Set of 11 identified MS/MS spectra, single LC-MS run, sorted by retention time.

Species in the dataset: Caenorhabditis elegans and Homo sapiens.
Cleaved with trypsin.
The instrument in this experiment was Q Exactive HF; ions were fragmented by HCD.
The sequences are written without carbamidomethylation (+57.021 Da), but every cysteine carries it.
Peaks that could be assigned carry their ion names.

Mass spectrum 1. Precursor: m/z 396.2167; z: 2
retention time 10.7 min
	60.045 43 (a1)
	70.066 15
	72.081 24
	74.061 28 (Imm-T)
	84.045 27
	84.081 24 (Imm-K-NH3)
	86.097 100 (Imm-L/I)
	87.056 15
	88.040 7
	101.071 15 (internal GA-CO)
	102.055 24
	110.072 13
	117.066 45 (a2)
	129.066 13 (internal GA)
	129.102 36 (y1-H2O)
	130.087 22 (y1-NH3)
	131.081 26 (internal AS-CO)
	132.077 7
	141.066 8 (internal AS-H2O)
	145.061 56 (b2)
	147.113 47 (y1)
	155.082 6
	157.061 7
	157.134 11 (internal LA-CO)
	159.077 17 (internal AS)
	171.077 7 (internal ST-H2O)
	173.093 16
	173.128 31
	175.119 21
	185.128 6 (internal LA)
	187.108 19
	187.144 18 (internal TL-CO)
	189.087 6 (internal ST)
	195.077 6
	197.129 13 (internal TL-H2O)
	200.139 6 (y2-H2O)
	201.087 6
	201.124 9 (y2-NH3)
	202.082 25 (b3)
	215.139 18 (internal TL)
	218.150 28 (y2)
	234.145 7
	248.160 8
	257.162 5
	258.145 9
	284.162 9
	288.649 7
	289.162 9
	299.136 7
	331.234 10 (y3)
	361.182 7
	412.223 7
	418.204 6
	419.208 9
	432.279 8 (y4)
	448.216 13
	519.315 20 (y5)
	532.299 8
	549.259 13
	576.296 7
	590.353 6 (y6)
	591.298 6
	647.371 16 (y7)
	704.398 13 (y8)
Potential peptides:
1) SGGASTLAK: 0.99
Theoretical neutral mass: 790.4185 Da | Backbone bonds with an ion: 8 of 8 | Taxon: Caenorhabditis elegans | Measured neutral mass: 790.419 Da

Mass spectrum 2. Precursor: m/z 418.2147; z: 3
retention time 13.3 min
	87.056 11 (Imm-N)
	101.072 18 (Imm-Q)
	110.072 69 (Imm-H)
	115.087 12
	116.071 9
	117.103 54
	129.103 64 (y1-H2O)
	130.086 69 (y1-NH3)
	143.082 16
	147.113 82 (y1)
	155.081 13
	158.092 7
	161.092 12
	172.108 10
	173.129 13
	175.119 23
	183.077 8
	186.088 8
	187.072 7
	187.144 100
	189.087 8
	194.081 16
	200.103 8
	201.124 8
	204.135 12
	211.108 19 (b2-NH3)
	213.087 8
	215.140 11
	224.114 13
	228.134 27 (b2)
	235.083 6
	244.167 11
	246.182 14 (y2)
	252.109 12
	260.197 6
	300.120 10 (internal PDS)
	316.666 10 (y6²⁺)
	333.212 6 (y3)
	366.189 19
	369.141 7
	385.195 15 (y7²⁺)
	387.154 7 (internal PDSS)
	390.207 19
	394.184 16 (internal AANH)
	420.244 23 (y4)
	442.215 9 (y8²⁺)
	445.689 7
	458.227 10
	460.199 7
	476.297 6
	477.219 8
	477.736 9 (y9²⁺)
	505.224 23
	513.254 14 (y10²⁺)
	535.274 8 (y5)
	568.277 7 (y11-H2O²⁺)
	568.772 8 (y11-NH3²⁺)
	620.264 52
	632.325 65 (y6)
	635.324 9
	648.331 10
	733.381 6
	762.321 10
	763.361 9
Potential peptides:
1) VQAANHPDSSVK: 0.99
Theoretical neutral mass: 1251.6208 Da | Backbone bonds with an ion: 10 of 11 | Taxon: Caenorhabditis elegans | Measured neutral mass: 1251.622 Da

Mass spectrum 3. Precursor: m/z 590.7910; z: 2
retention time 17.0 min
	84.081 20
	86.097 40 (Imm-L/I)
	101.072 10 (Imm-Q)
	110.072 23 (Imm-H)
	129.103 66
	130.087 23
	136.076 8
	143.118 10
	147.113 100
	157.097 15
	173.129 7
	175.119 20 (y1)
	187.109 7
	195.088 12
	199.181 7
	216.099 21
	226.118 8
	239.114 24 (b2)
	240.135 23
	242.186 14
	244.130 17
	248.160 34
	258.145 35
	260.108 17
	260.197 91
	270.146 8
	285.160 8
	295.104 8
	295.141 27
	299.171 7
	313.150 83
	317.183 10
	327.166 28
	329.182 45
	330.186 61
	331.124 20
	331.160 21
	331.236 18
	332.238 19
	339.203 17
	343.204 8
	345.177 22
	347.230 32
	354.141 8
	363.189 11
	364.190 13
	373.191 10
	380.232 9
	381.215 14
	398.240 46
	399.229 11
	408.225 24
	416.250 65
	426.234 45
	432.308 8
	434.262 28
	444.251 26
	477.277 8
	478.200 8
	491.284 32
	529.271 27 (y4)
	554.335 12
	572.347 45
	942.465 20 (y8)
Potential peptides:
1) THGLQDPQER: 0.90
Theoretical neutral mass: 1179.5632 Da | Backbone bonds with an ion: 3 of 9 | Taxon: Caenorhabditis elegans | Measured neutral mass: 1179.567 Da

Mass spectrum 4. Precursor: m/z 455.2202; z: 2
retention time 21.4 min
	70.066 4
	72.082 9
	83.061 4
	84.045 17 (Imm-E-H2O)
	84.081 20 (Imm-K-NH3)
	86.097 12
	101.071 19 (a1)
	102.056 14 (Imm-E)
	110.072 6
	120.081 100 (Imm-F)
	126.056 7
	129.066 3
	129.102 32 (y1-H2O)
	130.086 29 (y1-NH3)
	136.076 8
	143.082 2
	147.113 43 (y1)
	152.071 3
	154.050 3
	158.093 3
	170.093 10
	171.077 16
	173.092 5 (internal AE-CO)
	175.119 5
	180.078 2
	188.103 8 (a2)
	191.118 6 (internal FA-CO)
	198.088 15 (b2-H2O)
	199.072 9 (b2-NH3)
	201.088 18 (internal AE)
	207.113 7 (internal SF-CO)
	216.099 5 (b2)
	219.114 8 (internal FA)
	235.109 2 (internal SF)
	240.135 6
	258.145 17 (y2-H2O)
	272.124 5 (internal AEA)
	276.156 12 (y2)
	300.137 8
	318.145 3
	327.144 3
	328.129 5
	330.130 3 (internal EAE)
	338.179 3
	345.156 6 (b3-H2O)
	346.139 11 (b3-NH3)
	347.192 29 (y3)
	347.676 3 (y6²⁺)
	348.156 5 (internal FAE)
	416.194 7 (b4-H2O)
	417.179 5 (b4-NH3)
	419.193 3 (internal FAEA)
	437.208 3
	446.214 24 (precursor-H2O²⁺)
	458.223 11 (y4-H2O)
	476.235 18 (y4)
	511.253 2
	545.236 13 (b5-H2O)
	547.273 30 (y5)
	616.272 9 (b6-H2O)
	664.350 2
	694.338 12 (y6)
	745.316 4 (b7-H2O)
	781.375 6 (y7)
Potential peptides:
1) QSFAEAEK: 0.99
Theoretical neutral mass: 908.4240 Da | Backbone bonds with an ion: 7 of 7 | Taxon: Caenorhabditis elegans | Measured neutral mass: 908.426 Da

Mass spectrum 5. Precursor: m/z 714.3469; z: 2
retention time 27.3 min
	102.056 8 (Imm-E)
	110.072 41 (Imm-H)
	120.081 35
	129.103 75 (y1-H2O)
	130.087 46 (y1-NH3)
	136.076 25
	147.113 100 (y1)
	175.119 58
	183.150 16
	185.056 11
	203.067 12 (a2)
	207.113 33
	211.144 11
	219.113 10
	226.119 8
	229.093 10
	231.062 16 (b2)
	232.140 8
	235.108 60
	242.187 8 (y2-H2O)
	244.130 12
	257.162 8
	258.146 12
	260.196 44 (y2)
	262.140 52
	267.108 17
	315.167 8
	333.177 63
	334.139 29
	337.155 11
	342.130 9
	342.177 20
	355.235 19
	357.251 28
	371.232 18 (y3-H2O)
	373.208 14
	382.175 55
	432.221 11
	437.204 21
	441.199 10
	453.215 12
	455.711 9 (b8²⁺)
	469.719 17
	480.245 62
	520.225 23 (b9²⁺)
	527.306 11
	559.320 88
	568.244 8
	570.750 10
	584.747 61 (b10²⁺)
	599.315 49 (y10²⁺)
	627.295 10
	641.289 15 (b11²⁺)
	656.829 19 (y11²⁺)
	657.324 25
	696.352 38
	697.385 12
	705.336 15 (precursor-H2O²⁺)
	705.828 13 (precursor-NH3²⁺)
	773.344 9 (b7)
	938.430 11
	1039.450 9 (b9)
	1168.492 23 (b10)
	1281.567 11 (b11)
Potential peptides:
1) DDSGEIRHEELK: 0.99
Theoretical neutral mass: 1426.6688 Da | Backbone bonds with an ion: 7 of 11 | Taxon: Caenorhabditis elegans | Measured neutral mass: 1426.679 Da

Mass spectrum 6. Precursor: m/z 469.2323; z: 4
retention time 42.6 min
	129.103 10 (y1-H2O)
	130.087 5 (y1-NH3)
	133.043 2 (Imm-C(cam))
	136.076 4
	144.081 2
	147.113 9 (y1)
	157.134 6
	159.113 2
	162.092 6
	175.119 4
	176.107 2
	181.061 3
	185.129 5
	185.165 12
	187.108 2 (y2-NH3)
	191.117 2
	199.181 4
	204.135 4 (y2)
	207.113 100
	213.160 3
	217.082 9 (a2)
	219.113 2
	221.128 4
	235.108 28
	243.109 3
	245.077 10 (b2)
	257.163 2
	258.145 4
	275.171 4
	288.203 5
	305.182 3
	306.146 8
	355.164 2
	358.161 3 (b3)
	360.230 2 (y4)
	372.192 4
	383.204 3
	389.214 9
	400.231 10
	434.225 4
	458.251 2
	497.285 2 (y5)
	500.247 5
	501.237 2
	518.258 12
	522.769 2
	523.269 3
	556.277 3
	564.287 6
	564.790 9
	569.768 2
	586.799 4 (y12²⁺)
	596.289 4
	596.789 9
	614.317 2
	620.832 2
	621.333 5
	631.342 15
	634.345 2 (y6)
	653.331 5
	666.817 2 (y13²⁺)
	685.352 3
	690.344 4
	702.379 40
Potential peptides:
1) DEIIACGGSISHHHGVGK: 0.90
Theoretical neutral mass: 1872.8901 Da | Backbone bonds with an ion: 9 of 17 | Taxon: Caenorhabditis elegans | Measured neutral mass: 1872.900 Da

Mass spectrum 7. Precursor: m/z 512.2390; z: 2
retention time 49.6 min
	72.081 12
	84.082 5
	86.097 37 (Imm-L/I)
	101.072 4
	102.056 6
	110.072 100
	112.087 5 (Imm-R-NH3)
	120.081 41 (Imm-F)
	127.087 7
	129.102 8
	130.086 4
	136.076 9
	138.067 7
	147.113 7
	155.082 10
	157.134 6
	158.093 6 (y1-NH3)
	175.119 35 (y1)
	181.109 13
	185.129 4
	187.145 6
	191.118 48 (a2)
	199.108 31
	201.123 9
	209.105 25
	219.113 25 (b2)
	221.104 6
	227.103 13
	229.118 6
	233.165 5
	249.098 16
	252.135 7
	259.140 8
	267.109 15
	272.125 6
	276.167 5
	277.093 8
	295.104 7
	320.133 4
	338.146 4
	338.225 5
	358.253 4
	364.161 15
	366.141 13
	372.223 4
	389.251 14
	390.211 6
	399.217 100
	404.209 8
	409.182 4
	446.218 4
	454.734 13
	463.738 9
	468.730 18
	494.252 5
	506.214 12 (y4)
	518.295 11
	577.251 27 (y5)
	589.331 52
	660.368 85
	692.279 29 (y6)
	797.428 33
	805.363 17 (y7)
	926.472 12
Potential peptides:
1) AFLDAGCNR: 0.99
Theoretical neutral mass: 1022.4604 Da | Backbone bonds with an ion: 5 of 8 | Taxon: Caenorhabditis elegans | Measured neutral mass: 1022.463 Da

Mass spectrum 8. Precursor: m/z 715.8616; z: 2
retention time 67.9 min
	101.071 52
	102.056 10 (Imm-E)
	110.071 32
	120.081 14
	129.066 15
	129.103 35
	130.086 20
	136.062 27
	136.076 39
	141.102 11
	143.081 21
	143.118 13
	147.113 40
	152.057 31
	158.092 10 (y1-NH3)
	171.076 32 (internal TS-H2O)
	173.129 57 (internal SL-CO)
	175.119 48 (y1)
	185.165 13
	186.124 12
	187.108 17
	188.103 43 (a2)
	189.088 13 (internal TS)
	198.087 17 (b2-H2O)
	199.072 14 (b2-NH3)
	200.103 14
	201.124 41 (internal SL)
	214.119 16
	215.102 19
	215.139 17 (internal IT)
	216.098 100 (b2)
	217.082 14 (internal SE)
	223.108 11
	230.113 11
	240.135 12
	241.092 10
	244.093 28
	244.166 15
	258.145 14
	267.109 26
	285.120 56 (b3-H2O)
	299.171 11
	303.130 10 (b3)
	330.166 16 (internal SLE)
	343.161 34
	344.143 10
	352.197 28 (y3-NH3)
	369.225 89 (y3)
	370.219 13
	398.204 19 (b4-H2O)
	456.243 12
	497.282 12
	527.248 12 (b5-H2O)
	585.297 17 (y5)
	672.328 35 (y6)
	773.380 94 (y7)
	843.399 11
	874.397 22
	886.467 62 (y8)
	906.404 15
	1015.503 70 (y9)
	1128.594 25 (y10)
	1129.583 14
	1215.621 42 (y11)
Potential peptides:
1) NTSLEITSSEPPR: 0.99
Theoretical neutral mass: 1429.7049 Da | Backbone bonds with an ion: 9 of 12 | Taxon: Caenorhabditis elegans | Measured neutral mass: 1429.709 Da

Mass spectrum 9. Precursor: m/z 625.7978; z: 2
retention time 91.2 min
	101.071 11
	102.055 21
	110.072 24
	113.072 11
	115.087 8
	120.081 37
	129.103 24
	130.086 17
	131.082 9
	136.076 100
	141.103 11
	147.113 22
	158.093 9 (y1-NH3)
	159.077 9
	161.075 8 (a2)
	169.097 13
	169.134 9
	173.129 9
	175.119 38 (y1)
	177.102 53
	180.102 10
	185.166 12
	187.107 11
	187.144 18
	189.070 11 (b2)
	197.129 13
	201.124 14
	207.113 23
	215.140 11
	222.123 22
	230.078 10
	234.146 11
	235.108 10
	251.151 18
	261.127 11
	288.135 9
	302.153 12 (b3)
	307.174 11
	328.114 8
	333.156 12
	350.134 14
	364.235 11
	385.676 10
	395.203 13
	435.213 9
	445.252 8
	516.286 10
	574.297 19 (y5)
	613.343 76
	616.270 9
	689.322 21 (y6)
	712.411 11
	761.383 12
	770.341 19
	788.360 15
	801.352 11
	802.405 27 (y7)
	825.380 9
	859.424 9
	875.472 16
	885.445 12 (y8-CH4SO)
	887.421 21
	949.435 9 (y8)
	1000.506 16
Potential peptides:
1) GMIM[Oxidation]IDGDNIR: 0.90
Theoretical neutral mass: 1249.5795 Da | Backbone bonds with an ion: 6 of 10 | Taxon: Caenorhabditis elegans | Measured neutral mass: 1249.581 Da
Another precursor seems to contribute: DRTGADATVIYVPAAGAAR/3 at m/z 625.66, with y5 = 445.252, y6 = 516.286, y7 = 613.343, b6 = 616.270, y8 = 712.411, y9 = 875.472, b9 = 887.421, b10 = 1000.506

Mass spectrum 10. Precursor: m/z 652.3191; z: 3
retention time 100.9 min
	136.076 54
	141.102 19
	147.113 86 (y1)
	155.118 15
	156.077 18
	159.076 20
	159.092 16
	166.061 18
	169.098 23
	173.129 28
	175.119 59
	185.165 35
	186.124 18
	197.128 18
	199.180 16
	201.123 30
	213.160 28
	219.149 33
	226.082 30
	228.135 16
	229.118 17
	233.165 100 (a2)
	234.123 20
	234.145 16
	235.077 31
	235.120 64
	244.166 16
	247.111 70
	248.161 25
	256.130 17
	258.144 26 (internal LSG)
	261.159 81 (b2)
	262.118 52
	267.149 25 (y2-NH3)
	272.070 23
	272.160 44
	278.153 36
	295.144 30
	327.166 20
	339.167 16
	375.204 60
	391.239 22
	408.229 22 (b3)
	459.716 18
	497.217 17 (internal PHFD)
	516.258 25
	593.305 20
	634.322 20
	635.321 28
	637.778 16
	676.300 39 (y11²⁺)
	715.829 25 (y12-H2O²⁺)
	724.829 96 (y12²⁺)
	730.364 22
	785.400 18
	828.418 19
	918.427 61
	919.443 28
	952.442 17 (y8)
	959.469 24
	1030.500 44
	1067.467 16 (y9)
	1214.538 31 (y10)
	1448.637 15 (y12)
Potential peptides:
1) IFFVPHFDHNCLSGHK: 0.99
Theoretical neutral mass: 1953.9308 Da | Backbone bonds with an ion: 8 of 15 | Taxon: Caenorhabditis elegans | Measured neutral mass: 1953.935 Da

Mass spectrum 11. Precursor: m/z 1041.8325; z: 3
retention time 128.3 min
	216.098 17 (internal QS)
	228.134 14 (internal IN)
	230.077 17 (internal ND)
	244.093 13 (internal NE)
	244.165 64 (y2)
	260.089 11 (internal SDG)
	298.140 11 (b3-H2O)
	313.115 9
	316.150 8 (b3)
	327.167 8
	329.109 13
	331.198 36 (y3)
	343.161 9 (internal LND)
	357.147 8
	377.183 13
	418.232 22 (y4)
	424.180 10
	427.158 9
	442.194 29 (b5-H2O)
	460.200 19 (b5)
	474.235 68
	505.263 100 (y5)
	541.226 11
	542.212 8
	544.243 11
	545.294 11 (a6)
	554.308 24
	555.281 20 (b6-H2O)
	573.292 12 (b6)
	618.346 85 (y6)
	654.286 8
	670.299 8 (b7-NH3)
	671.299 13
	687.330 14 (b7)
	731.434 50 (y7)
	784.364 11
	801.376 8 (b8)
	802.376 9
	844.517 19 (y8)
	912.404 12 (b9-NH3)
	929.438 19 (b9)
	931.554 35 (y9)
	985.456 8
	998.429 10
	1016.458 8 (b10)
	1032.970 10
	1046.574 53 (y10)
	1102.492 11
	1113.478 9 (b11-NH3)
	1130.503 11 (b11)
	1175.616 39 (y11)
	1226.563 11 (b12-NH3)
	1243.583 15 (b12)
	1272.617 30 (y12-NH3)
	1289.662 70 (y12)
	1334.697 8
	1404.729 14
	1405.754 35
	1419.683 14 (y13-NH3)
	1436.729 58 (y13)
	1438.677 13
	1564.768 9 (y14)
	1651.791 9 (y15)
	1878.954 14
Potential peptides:
1) LSDGSINNQSNLNDSQFNEDSLIISSSPK: 0.99
Theoretical neutral mass: 3122.4640 Da | Backbone bonds with an ion: 23 of 28 | Taxon: Caenorhabditis elegans | Measured neutral mass: 3122.476 Da